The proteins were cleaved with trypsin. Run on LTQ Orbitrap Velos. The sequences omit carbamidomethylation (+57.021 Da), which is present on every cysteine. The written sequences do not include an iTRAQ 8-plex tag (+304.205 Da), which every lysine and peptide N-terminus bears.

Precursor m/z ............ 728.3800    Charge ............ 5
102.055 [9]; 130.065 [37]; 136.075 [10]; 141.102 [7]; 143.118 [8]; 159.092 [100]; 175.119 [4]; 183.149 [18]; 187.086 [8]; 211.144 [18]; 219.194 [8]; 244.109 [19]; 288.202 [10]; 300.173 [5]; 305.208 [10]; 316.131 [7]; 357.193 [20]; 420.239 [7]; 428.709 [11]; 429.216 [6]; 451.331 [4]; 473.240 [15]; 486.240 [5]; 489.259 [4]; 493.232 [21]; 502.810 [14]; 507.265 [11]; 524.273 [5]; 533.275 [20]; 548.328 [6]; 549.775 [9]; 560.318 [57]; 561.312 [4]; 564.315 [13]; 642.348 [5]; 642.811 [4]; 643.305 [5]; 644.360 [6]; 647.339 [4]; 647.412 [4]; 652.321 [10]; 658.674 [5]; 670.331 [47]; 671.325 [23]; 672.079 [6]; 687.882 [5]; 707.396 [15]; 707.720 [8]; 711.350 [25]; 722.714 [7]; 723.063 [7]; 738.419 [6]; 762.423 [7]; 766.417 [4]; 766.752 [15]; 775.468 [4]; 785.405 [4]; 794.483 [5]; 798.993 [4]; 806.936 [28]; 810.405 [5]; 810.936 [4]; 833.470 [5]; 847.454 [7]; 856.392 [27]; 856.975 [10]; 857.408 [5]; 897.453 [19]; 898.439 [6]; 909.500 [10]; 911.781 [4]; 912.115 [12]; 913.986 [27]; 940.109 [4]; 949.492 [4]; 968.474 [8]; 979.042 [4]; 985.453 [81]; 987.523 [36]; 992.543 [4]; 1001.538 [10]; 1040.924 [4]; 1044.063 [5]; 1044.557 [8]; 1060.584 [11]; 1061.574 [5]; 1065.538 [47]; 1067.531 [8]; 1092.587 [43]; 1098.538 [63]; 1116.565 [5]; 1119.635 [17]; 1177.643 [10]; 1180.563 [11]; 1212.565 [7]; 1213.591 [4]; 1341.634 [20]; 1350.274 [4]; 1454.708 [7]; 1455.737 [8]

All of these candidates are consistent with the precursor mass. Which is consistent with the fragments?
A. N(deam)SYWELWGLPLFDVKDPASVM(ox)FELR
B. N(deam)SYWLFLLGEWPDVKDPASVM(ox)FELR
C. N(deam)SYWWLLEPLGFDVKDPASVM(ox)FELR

N(deam)SYWELWGLPLFDVKDPASVM(ox)FELR, labeled A. Counting the matched b and y ions gives 27 for A, 17 for B and 18 for C.

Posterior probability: 99%
Fragment ions:
102.055	Imm-E
136.075	Imm-Y
159.092	Imm-W
175.119	y1+
183.149	internal LP-CO
211.144	internal LP
244.109	internal WG
288.202	y2+
316.131	internal WE
357.193	internal LWG
420.239	b1+
429.216	internal WEL
473.240	internal PLFD
489.259	b2-H2O+
507.265	b2+
524.273	y9-H2O++
533.275	y9++
564.315	y4+
642.348	a3+
652.321	b3-H2O+
658.674	y14+++
670.331	b3+
711.350	y5+
766.417	y17+++
806.936	y11++
810.405	y6+
847.454	y19+++
897.453	y7+
913.986	y13++
968.474	y8+
985.453	b5+
987.523	y14++
1001.538	y9-CH4SO+
1044.063	y15++
1044.557	y23+++
1060.584	y16-CH4SO++
1065.538	y9+
1092.587	y16++
1098.538	b6+
1116.565	y10-CH4SO+
1177.643	y18++
1180.563	y10+
1341.634	b8+
1454.708	b9+
1455.737	b20-NH3++